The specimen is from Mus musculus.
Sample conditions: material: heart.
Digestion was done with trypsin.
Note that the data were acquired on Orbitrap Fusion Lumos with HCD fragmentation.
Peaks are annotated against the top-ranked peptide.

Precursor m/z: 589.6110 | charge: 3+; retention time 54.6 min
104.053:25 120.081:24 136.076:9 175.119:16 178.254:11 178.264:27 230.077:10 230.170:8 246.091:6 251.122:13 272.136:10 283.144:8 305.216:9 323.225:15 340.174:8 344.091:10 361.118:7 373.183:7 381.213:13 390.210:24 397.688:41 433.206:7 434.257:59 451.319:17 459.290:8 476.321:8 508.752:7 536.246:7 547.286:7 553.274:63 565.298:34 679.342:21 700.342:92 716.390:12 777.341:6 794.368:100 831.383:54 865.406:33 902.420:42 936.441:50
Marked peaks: {"imm. M": 104.053, "imm. F": 120.081, "imm. Y": 136.076, "y1": 175.119, "int(ND)": 230.077, "int(MN)": 246.091, "y2-NH3": 272.136, "whole tag": 305.216, "int(MND)": 361.118, "y3-NH3": 373.183, "y3": 390.210, "b1": 434.257, "y4-NH3": 536.246, "b2-H2O": 547.286, "y4": 553.274, "b2": 565.298, "b3": 679.342, "y5": 700.342, "b4-NH3": 777.341, "b4": 794.368, "y6": 831.383, "b5": 865.406, "y7": 902.420, "b6": 936.441}
Leading candidate: (tmtpro)-EMNDAAMFYTNR 99%
Modifications: a TMTpro tag on the N-terminus
Calculated mass: 1765.8088 Da
Error: +1.3 ppm
Share of listed intensity explained: 77%
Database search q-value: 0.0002
Taxon: Mus musculus
Residues the ladder does not order: T10-N11